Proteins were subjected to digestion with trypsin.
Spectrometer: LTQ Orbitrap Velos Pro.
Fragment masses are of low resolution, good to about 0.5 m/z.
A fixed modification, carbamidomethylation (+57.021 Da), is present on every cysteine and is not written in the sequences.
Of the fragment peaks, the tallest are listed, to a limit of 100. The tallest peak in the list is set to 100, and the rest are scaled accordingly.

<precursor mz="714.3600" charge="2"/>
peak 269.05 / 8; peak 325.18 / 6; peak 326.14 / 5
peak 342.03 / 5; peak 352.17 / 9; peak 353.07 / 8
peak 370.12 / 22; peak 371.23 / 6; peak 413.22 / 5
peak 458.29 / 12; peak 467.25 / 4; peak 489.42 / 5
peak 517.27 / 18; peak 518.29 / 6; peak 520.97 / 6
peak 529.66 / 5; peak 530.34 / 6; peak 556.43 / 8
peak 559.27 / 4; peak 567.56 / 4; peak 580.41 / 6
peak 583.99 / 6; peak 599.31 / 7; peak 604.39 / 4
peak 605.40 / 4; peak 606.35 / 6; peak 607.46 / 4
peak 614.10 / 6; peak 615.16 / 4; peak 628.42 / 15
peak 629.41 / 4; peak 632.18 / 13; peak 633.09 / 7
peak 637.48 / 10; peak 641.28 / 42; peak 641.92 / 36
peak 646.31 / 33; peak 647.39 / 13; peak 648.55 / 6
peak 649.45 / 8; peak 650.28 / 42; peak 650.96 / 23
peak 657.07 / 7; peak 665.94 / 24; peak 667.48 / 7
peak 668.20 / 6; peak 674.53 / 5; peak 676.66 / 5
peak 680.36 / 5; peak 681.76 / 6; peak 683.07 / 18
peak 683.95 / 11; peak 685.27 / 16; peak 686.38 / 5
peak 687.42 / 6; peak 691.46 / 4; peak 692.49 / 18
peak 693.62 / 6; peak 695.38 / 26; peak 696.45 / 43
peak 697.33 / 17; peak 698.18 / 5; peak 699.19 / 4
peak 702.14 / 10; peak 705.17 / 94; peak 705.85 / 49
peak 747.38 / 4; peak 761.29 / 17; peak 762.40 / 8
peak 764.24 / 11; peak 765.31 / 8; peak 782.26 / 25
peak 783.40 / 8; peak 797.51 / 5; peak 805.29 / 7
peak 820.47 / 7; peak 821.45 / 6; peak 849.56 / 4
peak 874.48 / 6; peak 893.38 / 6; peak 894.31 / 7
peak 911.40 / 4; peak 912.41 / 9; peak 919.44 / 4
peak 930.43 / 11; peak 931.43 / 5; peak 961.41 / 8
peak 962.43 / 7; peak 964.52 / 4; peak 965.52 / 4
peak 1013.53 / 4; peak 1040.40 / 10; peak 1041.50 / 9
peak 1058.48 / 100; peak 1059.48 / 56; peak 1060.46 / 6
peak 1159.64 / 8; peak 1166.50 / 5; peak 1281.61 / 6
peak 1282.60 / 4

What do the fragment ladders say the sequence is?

Since the precursor at m/z 714.3600 has charge 2+, its neutral mass is 1426.705 Da.

The y ladder begins at 19.018 (water plus a proton) and is read from the C-terminus:
y(n) 517.27: +498.25 = a gap, not read here
y(n) 646.31: +129.04 = E
y(n) 761.29: +114.98 = D
y(n) 874.48: +113.19 = L/I
y(n) 961.41: +86.93 = S
y(n) 1058.48: +97.07 = P
y(n) 1159.64: +101.16 = T
MH+ - last y ion: 268.07 = a gap consistent with H + M

Start at 1.007 (a proton) and follow the b series from the N-terminus:
b(n) 269.05: +268.04 = a gap consistent with H + M
b(n) 370.12: +101.07 = T
b(n) 467.25: +97.13 = P
b(n) 782.26: +315.01 = a gap consistent with E + W
b(n) 911.40: +129.14 = E
b(n) 1166.50: +255.10 = a gap consistent with R + V
b(n) 1281.61: +115.11 = D
Going from the last b ion to the whole peptide (MH+ minus water): 128.09 = K/Q

Combined: [268.04 Da]TPSLDE[255.10 Da]D(K/Q). These steps give only the mass of each gap. L is written for L/I.

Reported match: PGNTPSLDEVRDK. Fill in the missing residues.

268.04: PGN, 268.117 by calculation
255.10: VR, 255.170 by calculation
Peptide mass: 1426.705 Da (calculated).

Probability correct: 99%
Peak labels:
b3: 269.05
b4-H2O: 352.17
b4: 370.12
b4 isotope: 371.23
b5: 467.25
y4: 517.27
y4 isotope: 518.29
y11-H2O^2 or y5-H2O: 628.42
y11^2: 637.48
b12^2: 641.28
y5: 646.31
y5 isotope: 647.39
b7-NH3: 650.28
y12^2: 665.94
precursor-H2O^2: 705.17
y6: 761.29
y6 isotope: 762.40
b8-H2O: 764.24
b8: 782.26
b8 isotope: 783.40
y7: 874.48
b9-H2O: 893.38
b9-NH3: 894.31
b9: 911.40
y8: 961.41
y9-H2O: 1040.40
y9: 1058.48
y9 isotope: 1059.48
y10: 1159.64
b11: 1166.50
b12: 1281.61
b12 isotope: 1282.60